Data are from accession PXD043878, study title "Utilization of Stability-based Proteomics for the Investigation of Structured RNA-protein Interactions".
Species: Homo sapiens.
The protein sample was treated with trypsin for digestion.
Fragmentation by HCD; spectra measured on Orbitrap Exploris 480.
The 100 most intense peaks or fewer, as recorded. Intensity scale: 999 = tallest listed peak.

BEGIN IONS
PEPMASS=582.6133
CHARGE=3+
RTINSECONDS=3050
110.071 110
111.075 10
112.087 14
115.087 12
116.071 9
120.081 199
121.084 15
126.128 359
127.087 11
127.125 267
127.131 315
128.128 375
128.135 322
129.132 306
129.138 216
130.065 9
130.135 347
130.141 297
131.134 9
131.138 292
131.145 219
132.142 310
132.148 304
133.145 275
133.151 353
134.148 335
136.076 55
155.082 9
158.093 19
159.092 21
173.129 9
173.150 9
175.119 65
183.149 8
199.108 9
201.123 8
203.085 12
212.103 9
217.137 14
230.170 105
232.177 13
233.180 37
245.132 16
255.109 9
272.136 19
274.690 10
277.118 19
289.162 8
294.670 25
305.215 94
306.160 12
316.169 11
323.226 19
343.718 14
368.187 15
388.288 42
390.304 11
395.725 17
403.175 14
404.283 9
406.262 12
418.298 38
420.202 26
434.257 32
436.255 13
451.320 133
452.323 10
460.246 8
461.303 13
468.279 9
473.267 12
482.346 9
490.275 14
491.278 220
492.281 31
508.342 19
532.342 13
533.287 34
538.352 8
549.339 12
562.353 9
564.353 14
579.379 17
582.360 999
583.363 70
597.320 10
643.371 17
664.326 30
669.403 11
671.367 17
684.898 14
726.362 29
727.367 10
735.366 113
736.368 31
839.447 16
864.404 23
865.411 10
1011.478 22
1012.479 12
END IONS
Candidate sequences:
#1 [+304.2071]-EGPM[+15.9949]FEAMIMNR [very strong, 99%]
Formula: C68[13C]7H121N17[15N]2O22S3
Intensity explained: 73%
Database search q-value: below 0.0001
Source protein: U2 snRNP-associated SURP motif-containing protein (U2SURP, O15042)
Species: Homo sapiens
Neutral mass: 1744.818 Da
Residues the ladder does not order: P3-M4
Matched peaks:
175.119  y1
289.162  y2
420.202  y3
533.287  y4
664.326  y5
368.187  y6++
864.404  y7
434.257  b1
491.278  b2
735.366  b4
1011.478  b6
158.093  y1-NH3
272.136  y2-NH3
403.175  y3-NH3
473.267  b2-H2O
671.367  b4-CH4SO
406.262  a1
316.169  internal AMI
112.087  immonium R-NH3
120.081  immonium F
305.215  tag ion
126.128  reporter ion
127.125  reporter ion
127.131  reporter ion
128.128  reporter ion
128.135  reporter ion
129.132  reporter ion
129.138  reporter ion
130.135  reporter ion
130.141  reporter ion
131.134  reporter ion
131.138  reporter ion
131.145  reporter ion
132.142  reporter ion
132.148  reporter ion
133.145  reporter ion
133.151  reporter ion
134.148  reporter ion
121.084  immonium F isotope
492.281  b2 isotope
736.368  b4 isotope
865.411  y7 isotope
1012.479  b6 isotope